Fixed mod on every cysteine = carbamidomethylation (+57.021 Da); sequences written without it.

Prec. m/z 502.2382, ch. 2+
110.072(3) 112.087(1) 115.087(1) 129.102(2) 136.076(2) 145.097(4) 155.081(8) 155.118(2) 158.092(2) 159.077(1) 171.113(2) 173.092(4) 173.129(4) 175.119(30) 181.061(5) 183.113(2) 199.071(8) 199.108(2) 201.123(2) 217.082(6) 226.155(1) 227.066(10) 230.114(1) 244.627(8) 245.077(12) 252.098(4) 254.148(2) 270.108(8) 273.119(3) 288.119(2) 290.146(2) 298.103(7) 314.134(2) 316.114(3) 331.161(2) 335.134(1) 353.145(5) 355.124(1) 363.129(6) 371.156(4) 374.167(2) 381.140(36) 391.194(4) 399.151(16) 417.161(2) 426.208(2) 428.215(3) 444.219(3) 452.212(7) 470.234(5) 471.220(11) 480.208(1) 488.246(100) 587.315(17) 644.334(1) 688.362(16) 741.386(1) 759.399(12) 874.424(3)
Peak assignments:
112.087,R-NH3 immonium
145.097,AT-CO internal
155.081,AT-H2O internal
158.092,y1-NH3
171.113,PT-CO internal
173.092,AT internal
173.129,TV-CO internal
175.119,y1
183.113,TV-H2O internal
199.108,PT internal
201.123,TV internal
217.082,a2
227.066,b2-H2O
244.627,y4++
245.077,b2
273.119,y2-NH3
288.119,a3
290.146,y2
298.103,b3-H2O
314.134,PTD internal
316.114,b3
374.167,y3-NH3
391.194,y3
399.151,b4-H2O
417.161,b4
470.234,y4-H2O
471.220,y4-NH3
488.246,y4
587.315,y5
688.362,y6
741.386,y7-H2O
759.399,y7
874.424,y8
ID: EDATVPTDR
Posterior probability: 0.99
Molecular formula: C40H66N12O18; Theoretical neutral mass: 1002.4618 Da; Intensity explained: 73%; Cleavages seen: 8 of 8; Precursor neutral mass: 1002.462 Da; Residues the ladder does not order: none

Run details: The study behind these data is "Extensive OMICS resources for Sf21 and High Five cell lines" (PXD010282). Organisms in this study: Spodoptera frugiperda and Trichoplusia ni. Sample details: strain: Sf21; material: cells; extract: tryptic peptides, high pH reversed-phase prefractionated; method: MaxQuant Andromeda peak list, HCD FTMS. Protease for the digest: trypsin. Multiply charged fragments may be listed at their singly charged m/z, since the data were charge-deconvoluted.